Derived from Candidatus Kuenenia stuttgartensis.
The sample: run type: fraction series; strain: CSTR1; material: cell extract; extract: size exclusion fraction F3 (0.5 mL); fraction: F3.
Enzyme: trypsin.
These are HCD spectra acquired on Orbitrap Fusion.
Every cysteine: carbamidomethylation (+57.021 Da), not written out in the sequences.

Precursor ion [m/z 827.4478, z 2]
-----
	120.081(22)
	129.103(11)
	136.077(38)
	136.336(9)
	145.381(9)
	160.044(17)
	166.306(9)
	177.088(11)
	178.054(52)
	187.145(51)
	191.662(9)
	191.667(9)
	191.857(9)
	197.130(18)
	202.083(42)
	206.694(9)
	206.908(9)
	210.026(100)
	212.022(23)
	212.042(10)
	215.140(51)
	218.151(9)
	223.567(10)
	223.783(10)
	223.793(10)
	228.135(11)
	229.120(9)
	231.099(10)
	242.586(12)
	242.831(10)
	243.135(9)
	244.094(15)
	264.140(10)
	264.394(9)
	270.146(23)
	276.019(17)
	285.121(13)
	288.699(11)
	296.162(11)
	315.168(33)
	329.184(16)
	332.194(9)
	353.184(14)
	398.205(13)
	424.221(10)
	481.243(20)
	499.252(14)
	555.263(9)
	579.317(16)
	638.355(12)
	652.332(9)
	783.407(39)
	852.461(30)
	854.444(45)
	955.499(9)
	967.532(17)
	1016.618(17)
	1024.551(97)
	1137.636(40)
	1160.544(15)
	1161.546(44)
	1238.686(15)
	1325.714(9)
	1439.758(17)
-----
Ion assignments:
ion	m/z
y2 +AK	218.151
y5 +FDV	579.317
y7 +GF	783.407
y8 +A	854.444
y9 +L	967.532
y10 +G	1024.551
y11 +L	1137.636
y12 +T	1238.686
y13 +S	1325.714
y14 +N	1439.758
b2 +TI	215.140
b3 +N	329.184
y1-H2O	129.103
b2-H2O	197.130
b4-H2O	398.205
b5-H2O	499.252
a2	187.145
INS internal	315.168
F immonium	120.081
Peptide candidates: {"TINSTLGLAGFFDVAK": "99%"}
Molecular formula: C76H120N18O23
Error: +2.2 ppm
Intensity explained: 41%
Backbone bonds with an ion: 10 of 15
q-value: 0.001
Protein's organism: Kuenenia stuttgartiensis
Measured neutral mass: 1652.881 Da
Stretches of unproven order: T1-I2, G10-F11, F12-V14, A15-K16